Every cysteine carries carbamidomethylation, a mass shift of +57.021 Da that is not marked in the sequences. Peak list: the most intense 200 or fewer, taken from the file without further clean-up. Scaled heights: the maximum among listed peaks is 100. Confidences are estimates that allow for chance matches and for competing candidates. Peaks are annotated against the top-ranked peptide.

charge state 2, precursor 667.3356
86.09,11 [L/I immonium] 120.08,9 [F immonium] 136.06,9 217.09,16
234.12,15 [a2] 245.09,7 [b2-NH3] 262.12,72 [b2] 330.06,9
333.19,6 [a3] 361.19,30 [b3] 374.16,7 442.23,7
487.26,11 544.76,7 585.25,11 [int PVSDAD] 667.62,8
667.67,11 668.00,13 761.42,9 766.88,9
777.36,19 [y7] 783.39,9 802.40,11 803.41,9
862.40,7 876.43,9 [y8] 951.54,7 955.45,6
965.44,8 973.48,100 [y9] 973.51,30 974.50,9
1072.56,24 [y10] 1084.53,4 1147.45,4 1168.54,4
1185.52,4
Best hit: FNVPVSDADIEK
Chance of being right: 0.90
Alternative assignments: -
Modified residues: none
Bond coverage: 4 of 11
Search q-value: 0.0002
Taxon: Escherichia coli
Residues the ladder does not order: F1-N2, S6-K12

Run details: Taxonomy: Escherichia coli. The sample: extract: phosphopeptide enrichment. Digested with trypsin. MS instrument: TripleTOF 5600.